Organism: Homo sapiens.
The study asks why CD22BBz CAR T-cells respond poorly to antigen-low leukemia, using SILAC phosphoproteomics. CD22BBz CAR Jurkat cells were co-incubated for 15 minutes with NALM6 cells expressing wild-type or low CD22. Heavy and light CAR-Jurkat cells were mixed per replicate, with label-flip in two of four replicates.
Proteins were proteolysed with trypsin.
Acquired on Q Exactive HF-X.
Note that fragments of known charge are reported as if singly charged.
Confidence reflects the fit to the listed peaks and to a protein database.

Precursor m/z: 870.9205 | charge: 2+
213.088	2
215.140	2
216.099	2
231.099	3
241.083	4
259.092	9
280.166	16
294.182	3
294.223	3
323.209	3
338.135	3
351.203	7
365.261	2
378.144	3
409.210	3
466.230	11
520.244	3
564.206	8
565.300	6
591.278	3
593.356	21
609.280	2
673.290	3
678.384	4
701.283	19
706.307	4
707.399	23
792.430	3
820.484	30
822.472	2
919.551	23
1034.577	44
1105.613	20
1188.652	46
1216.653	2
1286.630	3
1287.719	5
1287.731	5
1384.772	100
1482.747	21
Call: EEPVT[+79.9663]ADVINPMALR[+6.0201]
Reliability: confident, 99%
Formula: C65[13C]6H120N19O27PS
Calculated monoisotopic mass: 1739.8261 Da
Error: +0.2 ppm
Share of listed intensity explained: 78%
Bonds covered: 10 of 14
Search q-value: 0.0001
Protein's organism: Homo sapiens
Residues whose order the peaks leave open: P3-V4, P11-M12, L14-R15
Assignments: y2 at 294.223; y3 at 365.261; y5 at 593.356; y6 at 707.399; y7 at 820.484; y8 at 919.551; y9 at 1034.577; y10 at 1105.613; y11 at 1286.630; y13 at 1482.747; b2 at 259.092; y11-H3PO4 at 1188.652; y12-H3PO4 at 1287.719; y13-H3PO4 at 1384.772; b2-H2O at 241.083; b3-H2O at 338.135; a2 at 231.099; PVT[+79.9663] internal at 378.144; PVT[+79.9663]AD internal at 564.206